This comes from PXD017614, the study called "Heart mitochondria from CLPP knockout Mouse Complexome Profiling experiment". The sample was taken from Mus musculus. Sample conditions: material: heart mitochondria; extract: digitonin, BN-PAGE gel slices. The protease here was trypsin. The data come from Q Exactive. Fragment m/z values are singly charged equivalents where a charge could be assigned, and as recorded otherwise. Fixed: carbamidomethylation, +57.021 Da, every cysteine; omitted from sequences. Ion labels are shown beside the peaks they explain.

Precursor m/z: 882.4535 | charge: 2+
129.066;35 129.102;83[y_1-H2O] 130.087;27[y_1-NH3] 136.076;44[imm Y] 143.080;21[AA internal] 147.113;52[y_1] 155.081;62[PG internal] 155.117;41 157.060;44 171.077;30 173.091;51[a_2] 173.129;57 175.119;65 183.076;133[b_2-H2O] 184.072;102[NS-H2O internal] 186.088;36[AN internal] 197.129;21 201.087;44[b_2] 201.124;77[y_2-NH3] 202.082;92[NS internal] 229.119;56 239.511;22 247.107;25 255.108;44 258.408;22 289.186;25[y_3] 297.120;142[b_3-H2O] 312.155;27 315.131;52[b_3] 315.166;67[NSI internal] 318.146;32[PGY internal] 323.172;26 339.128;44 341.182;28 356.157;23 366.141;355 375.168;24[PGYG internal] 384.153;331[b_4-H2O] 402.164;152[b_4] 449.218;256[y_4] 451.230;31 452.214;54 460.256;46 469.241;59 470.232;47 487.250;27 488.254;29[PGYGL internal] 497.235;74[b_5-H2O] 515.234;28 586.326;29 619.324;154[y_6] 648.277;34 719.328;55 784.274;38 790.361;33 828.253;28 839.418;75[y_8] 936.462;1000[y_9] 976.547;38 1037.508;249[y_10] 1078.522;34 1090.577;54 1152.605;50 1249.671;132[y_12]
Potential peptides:
  EANSIVITPGYGLCAAK: 0.99
Modifications: only the fixed ones
Molecular formula: C77H126N20O25S
Calculated monoisotopic mass: 1762.8924 Da
Precursor mass error: +0.0 ppm
Explained intensity: 69%
Cleavages seen: 11 of 16
From protein: NAD(P) transhydrogenase, mitochondrial (Nnt, Q61941)
Species: Mus musculus
Neutral mass: 1762.892 Da
Residues whose order the peaks leave open: E1-A2, V6-I7, G10-Y11, G12-L13